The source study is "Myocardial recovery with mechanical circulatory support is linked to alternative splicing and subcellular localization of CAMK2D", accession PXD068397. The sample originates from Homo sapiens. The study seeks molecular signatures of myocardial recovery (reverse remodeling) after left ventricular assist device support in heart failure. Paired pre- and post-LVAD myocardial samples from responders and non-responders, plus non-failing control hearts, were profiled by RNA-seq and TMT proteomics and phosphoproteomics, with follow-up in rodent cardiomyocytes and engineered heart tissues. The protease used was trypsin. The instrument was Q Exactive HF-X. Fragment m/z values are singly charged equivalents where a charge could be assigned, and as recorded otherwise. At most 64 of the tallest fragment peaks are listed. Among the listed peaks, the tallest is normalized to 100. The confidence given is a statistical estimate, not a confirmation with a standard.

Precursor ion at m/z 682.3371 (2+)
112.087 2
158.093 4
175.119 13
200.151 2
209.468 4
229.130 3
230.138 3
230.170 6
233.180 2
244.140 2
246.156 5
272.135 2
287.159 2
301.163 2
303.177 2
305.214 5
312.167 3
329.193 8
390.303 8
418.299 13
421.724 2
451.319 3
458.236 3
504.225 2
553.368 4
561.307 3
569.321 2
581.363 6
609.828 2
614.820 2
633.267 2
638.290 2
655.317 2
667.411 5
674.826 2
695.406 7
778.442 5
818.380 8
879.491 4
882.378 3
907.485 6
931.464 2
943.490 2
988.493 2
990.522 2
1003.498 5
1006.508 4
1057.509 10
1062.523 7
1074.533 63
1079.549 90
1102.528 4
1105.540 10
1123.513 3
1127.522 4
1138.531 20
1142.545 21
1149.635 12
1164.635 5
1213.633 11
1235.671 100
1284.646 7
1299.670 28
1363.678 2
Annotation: 112.09 [immonium R-NH3] | 158.09 [y1-NH3] | 175.12 [y1] | 229.13 [y2-NH3] | 246.16 [y2] | 305.21 [intact tag] | 329.19 [y3-CH4SO] | 390.30 [a1] | 418.30 [b1] | 458.24 [y4-CH4SO] | 504.23 [y4-H2O] | 553.37 [a2] | 581.36 [b2] | 667.41 [a3] | 695.41 [b3] | 778.44 [b4-CH4SO] | 882.38 [y7-CH4SO] | 907.49 [b5-CH4SO]
ID: [TMTpro]-IYNM[Oxidation]EM[Oxidation]AR
Confidence: strong, 90%
Elemental formula: C51[13C]7H95N13[15N]2O18S2; Precursor error: -0.0 ppm; From protein: Small ribosomal subunit protein bS21m (MRPS21, P82921); Residues: 63-70; Organism: Homo sapiens; Neutral mass: 1362.660 Da